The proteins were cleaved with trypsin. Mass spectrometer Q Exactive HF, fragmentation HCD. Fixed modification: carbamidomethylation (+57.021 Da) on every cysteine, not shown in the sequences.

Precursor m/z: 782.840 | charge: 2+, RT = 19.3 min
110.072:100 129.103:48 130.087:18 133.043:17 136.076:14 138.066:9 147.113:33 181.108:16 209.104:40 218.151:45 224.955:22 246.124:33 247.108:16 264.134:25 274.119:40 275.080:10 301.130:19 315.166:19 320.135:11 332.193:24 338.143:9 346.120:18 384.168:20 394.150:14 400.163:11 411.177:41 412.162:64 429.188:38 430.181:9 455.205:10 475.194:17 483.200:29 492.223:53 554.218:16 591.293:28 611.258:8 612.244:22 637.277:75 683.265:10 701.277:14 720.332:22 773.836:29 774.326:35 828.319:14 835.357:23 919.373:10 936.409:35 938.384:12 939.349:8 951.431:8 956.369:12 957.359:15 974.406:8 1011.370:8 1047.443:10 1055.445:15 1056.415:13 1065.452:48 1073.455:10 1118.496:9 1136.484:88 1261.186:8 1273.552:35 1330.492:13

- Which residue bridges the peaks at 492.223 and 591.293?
  gap=99.070; residue=valine (V); residue mass=99.068

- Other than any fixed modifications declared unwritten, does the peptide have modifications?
  None to report.

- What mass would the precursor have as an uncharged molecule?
  Neutral mass: 1563.665 Da; formula: (m/z − 1.00728) × 2.

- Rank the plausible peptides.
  {"QYHAETDEVCNAK": 0.99}

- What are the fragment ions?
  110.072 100 immonium H
129.103 48 y1-H2O
130.087 18 y1-NH3
133.043 17 immonium C(cam)
136.076 14 immonium Y
138.066 9 ?
147.113 33 y1
181.108 16 int. HA-CO
209.104 40 int. HA
218.151 45 y2
224.955 22 ?
246.124 33 ?
247.108 16 ?
264.134 25 a2
274.119 40 b2-H2O
275.080 10 int. CN
301.130 19 int. YH
315.166 19 y3-NH3
320.135 11 int. HAE-H2O
332.193 24 y3
338.143 9 int. HAE
346.120 18 int. CNA
384.168 20 ?
394.150 14 ?
400.163 11 ?
411.177 41 b3-H2O
412.162 64 b3-NH3
429.188 38 b3
430.181 9 ?
455.205 10 ?
475.194 17 y4-NH3
483.200 29 b4-NH3
492.223 53 y4
554.218 16 ?
591.293 28 y5
611.258 8 b5-H2O
612.244 22 b5-NH3
637.277 75 y11++
683.265 10 ?
701.277 14 b12-NH3++
720.332 22 y6
773.836 29 precursor-H2O++
774.326 35 precursor-NH3++
828.319 14 b7-NH3
835.357 23 y7
919.373 10 y8-NH3
936.409 35 y8
938.384 12 ?
939.349 8 ?
951.431 8 ?
956.369 12 b8-H2O
957.359 15 b8-NH3
974.406 8 ?
1011.370 8 ?
1047.443 10 y9-H2O
1055.445 15 b9-H2O
1056.415 13 b9-NH3
1065.452 48 y9
1073.455 10 b9
1118.496 9 ?
1136.484 88 y10
1261.186 8 ?
1273.552 35 y11
1330.492 13 b11-NH3

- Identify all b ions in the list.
  b3 and b9.